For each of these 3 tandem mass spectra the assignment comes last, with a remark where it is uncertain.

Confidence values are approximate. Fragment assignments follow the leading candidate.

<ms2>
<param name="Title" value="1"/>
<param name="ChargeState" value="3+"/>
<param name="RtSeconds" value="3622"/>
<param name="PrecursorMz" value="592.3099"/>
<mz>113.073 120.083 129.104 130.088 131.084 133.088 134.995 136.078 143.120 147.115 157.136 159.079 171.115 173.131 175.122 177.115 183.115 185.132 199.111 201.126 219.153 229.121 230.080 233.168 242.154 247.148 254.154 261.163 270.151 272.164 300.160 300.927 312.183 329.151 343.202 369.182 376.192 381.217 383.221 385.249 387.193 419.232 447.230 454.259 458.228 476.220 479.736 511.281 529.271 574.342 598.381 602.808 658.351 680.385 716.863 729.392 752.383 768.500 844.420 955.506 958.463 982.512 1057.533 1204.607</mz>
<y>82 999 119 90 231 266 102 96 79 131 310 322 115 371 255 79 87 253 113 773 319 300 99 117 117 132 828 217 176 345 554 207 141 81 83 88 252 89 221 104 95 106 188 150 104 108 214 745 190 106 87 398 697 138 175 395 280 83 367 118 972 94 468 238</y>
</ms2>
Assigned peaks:
175.12,y1 +R
312.18,y2 +H
383.22,y3 +A
454.26,y4 +A
511.28,y5 +G
658.35,y6 +F
729.39,y7 +A
844.42,y8 +D
958.46,y9 +N
479.74,y9++
1057.53,y10 +V
529.27,y10++
1204.61,y11 +F
602.81,y11++
716.86,y13++ +DI
752.38,y14++ +A
159.08,b2 +AS
272.16,b3 +L
343.20,b4 +A
458.23,b5 +D
254.15,b3-H2O
131.08,a2
157.14,int. LA-CO
173.13,int. SL-CO
183.12,int. SL-H2O
185.13,int. LA
201.13,int. SL
219.15,int. FV-CO
229.12,int. DI
230.08,int. ND
233.17,int. IF-CO
247.15,int. FV
261.16,int. IF
300.16,int. LAD
329.15,int. VND
376.19,int. DIF
387.19,int. SLAD
447.23,int. ADIF
476.22,int. FVND
120.08,imm(F)
Proposed sequence: ASLADIFVNDAFGAAHR
Confidence in the match: firm

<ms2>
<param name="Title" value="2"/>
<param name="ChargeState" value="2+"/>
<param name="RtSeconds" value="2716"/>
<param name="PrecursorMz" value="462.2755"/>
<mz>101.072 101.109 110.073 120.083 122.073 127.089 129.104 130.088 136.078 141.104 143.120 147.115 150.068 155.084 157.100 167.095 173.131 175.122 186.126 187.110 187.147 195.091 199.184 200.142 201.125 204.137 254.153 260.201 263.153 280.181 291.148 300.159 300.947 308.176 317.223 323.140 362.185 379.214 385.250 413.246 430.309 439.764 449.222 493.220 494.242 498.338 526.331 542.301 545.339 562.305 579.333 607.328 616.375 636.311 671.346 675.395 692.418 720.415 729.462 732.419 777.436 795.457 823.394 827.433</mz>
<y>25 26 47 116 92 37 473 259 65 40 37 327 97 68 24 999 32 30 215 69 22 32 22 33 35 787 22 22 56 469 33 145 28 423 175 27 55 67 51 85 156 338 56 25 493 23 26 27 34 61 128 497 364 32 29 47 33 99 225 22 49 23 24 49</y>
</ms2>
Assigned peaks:
147.12,y1 +K
204.14,y2 +G
317.22,y3 +L
430.31,y4 +L
545.34,y5 +D
616.38,y6 +A
729.46,y7 +L
308.18,b2 +H(+57.02)L
379.21,b3 +A
494.24,b4 +D
607.33,b5 +L
720.42,b6 +L
777.44,b7 +G
129.10,y1-H2O
130.09,y1-NH3
186.13,y2-H2O
187.11,y2-NH3
167.10,a1
280.18,a2
579.33,a5
692.42,a6
300.16,int. LAD
413.25,int. LADL
101.11,imm(K)
110.07,imm(H)
Proposed sequence: H(+57.02)LADLLGK
Confidence in the match: tentative
Other possibilities: (+57.02)-HLADLLGK [tentative]
Localization is not certain.

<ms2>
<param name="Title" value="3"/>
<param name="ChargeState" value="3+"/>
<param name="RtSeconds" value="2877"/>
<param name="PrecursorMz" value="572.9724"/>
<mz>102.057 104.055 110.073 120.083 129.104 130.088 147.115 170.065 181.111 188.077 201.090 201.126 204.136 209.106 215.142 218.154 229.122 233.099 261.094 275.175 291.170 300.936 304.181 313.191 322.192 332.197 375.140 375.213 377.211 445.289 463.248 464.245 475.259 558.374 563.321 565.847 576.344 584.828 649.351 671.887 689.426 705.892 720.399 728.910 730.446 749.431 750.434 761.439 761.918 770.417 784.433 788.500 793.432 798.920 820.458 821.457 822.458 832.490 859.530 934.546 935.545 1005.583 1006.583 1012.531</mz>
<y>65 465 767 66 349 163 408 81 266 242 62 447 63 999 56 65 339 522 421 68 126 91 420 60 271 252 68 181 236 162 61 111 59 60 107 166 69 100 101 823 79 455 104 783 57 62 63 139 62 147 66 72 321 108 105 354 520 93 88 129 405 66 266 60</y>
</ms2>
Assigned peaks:
147.12,y1 +K
218.15,y2 +A
275.18,y3 +G
332.20,y4 +G
558.37,y6 +II
565.85,y11++
671.89,y13++ +PD
728.91,y14++ +N
793.43,y15++ +E
261.09,b2 +ME
375.14,b3 +N
129.10,y1-H2O
130.09,y1-NH3
201.13,y2-NH3
720.40,y14-NH3++
784.43,y15-H2O++
233.10,a2
102.06,imm(E)
104.06,imm(M)
120.08,imm(F)
Proposed sequence: MENPDRPFTAIIGGAK
Confidence in the match: firm

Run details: Digestion enzyme: trypsin. The measurements used Q Exactive HF-X as the mass spectrometer and HCD for fragmentation.